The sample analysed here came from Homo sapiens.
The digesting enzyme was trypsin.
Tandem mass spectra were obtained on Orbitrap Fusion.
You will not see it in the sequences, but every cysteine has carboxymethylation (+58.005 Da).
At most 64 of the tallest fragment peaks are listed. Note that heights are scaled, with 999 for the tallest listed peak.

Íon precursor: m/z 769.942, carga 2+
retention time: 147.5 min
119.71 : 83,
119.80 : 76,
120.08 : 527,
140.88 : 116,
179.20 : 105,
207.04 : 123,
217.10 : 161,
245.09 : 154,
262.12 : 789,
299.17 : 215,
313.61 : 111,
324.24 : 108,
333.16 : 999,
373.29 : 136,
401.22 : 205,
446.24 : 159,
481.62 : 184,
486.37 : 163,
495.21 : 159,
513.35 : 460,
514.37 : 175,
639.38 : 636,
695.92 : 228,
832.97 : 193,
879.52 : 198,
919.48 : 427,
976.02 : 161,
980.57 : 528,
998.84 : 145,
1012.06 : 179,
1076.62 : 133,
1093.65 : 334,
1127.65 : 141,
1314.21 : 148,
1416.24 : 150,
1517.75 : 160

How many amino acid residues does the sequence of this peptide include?
The peptide has 13 residues.

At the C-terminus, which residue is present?
Residue: lysine (K).

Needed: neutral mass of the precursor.
1537.869 Da, obtained as 2 × (m/z − 1.00728).

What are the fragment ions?
120.08,immonium F
245.09,b2-NH3
262.12,b2
299.17,int(NAL)
333.16,b3
373.29,y3
446.24,b4
486.37,y4
495.21,int(TTYE)
879.52,y7
980.57,y8
1076.62,y9-NH3
1093.65,y9

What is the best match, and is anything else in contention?
FNALITTYEILLK, probability 0.99

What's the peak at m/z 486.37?
The m/z 486.37 peak is y4, meaning the last 4 residues (ILLK), charge 1+.

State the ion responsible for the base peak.
That peak, m/z 333.16, is b3: the first 3 residues (FNA), charge 1+.